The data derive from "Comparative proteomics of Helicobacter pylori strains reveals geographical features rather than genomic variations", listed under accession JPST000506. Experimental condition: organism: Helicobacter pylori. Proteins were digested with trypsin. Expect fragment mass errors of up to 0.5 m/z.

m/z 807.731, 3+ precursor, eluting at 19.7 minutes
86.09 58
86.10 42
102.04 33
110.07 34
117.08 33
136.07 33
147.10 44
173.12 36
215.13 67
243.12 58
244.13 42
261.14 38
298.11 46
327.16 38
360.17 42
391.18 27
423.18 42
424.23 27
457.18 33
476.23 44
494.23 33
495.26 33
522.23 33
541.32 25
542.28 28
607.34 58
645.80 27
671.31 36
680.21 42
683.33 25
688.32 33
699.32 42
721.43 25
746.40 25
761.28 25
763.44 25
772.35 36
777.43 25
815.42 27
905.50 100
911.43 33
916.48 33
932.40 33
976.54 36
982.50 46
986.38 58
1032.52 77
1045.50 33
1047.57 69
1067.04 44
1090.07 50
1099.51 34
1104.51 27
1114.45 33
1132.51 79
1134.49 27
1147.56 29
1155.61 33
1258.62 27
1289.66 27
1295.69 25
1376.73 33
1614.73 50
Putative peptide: IEDTDLSRN[Deamidated]SIEAANAIIEAFK 0.90
Elemental formula: C104H169N27O39; Calculated mass: 2420.2071 Da; Share of listed intensity explained: 42%; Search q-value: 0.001; Observed mass: 2420.171 Da
Annotated peaks: {"147.10": "y1", "494.23": "y4", "607.34": "y5", "905.50": "y8", "976.54": "y9", "1047.57": "y10", "1289.66": "y12", "645.80": "y12 2+", "1376.73": "y13", "746.40": "y14 2+", "982.50": "y18 2+", "1032.52": "y19 2+", "1090.07": "y20 2+", "243.12": "b2", "1045.50": "b9", "1132.51": "b10", "688.32": "b12 2+", "815.42": "y15-H2O 2+", "1114.45": "b10-H2O", "215.13": "a2", "1104.51": "a10", "86.09": "L/I immonium"}